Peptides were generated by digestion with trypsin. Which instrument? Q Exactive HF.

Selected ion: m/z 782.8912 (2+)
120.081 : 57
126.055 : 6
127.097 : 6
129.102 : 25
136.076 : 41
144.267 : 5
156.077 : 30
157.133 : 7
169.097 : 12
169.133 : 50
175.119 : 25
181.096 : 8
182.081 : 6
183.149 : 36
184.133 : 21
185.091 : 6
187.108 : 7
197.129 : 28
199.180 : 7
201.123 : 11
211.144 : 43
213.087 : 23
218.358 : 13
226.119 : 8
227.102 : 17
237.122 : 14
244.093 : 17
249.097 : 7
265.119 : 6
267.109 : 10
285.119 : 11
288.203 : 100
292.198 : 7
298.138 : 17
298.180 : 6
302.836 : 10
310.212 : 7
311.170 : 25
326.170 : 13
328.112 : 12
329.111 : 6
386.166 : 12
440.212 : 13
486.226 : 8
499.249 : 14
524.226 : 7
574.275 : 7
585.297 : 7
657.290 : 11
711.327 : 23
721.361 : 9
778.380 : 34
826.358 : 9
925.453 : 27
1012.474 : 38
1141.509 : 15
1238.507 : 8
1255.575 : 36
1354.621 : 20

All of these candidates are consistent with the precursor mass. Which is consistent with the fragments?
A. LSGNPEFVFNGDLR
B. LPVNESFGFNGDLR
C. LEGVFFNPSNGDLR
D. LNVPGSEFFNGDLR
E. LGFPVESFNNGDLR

B fits best.

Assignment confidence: 99%
Fragment ions:
m/z 175.119: y1
m/z 288.203: y2
m/z 721.361: y6
m/z 778.380: y7
m/z 925.453: y8
m/z 1012.474: y9
m/z 1141.509: y10
m/z 1255.575: y11
m/z 1354.621: y12
m/z 211.144: b2
m/z 310.212: b3
m/z 292.198: b3-H2O
m/z 183.149: a2
m/z 169.133: PV-CO internal
m/z 197.129: PV internal
m/z 244.093: NE internal
m/z 311.170: PVN internal
m/z 440.212: PVNE internal
m/z 120.081: imm(F)